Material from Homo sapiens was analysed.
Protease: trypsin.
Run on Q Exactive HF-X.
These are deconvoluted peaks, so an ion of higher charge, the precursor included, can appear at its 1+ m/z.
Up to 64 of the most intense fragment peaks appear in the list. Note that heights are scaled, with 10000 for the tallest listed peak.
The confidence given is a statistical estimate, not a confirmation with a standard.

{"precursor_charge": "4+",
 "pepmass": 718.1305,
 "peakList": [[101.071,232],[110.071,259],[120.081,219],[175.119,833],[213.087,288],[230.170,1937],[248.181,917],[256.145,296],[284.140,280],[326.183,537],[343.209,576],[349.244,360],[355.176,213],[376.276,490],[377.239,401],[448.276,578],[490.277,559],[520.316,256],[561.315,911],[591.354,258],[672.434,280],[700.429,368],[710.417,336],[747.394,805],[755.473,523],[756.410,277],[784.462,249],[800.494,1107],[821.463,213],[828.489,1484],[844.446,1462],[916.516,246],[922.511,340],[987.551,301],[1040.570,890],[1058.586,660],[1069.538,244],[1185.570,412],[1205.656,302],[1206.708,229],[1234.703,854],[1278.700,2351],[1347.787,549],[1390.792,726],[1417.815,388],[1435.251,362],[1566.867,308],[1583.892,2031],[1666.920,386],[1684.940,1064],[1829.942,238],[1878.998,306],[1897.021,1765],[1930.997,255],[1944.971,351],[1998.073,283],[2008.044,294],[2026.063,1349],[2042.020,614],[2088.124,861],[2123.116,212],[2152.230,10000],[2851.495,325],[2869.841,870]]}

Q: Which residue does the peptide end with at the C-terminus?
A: Arginine, symbol R.

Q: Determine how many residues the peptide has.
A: It contains 22 residues.

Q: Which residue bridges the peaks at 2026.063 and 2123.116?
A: Observed 97.053, residue mass 97.053, matched to proline (P).

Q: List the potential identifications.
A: (+229.16)-RAAATQPDAK(+229.16)DTPDEPWAFPAR
Reliability: very strong

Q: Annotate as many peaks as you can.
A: 101.071 (Q immonium); 120.081 (F immonium); 175.119 (y1); 230.170 (intact tag); 326.183 (y3-NH3); 343.209 (y3); 355.176 (PWA internal); 490.277 (y4); 561.315 (y5); 672.434 (a5); 700.429 (b5); 747.394 (y6); 756.410 (PDAK(+229.16)D internal); 800.494 (a6); 828.489 (b6); 844.446 (y7); 1040.570 (b8); 1185.570 (y10); 1435.251 (precursor++); 1566.867 (b11-NH3); 1583.892 (b11); 1666.920 (b12-H2O); 1684.940 (b12); 1829.942 (y14); 1878.998 (b14-H2O); 1897.021 (b14); 1944.971 (y15); 1998.073 (a15); 2008.044 (b15-H2O); 2026.063 (b15); 2042.020 (y16); 2123.116 (b16)

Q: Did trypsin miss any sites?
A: Missed sites: 2, after R1 and K10.

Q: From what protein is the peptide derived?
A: Staphylococcal nuclease domain-containing protein 1 (SND1, Q7KZF4), residues 62 to 83.